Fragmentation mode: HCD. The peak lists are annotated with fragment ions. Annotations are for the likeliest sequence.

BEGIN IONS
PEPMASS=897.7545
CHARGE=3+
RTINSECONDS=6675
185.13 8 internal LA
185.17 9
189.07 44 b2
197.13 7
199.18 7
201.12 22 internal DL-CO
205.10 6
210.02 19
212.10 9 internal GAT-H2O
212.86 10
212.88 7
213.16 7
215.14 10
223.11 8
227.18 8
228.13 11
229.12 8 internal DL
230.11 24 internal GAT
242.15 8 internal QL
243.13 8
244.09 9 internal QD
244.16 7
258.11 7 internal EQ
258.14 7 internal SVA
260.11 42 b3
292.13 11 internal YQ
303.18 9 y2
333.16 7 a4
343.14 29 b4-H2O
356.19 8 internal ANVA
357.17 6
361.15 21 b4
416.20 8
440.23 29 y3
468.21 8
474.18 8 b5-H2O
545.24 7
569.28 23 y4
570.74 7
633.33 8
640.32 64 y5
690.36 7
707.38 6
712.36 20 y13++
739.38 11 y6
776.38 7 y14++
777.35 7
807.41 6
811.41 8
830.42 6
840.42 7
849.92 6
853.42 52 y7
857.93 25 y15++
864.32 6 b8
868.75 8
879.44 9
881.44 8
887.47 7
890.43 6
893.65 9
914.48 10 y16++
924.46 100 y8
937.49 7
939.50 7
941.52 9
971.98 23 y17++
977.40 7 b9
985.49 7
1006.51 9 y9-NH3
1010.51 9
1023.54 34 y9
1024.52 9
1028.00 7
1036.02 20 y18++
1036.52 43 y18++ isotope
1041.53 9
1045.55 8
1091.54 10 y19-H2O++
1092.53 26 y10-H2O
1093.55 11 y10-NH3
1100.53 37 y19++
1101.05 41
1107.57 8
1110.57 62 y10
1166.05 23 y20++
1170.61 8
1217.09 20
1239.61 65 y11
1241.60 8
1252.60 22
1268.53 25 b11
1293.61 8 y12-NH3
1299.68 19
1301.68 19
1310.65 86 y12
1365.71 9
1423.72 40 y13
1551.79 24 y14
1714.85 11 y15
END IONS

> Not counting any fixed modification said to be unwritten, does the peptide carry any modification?
No, nothing to report.

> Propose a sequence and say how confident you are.
MGATMEQDLYQLAESVANVAEHQR 99%